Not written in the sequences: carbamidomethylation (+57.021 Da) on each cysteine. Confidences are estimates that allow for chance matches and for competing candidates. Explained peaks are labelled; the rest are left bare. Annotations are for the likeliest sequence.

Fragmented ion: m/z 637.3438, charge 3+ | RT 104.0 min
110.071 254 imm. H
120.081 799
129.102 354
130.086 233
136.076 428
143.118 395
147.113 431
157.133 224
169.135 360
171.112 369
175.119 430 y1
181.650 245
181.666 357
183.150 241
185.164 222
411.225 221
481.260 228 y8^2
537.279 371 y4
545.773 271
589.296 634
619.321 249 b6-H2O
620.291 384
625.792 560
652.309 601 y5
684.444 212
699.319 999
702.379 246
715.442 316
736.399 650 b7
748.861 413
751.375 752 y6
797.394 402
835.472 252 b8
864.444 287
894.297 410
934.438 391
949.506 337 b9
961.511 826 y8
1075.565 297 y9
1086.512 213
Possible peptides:
#1 HGLDLTVVNPLVDATW[Trp->Kynurenin]R (0.85)
Modifications: oxidation to kynurenine on W16; Molecular formula: C85H136N24O26; Calculated monoisotopic mass: 1909.0058 Da; Precursor error: +2.0 ppm; Share of listed intensity explained: 33%; Bonds covered: 7 of 16; Order not shown by the fragments: H1-V7, P10-L11, A14-W16

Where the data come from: The sample material stems from Mycobacterium tuberculosis H37Rv. Digest: trypsin. Mass spectrometer: Orbitrap Eclipse.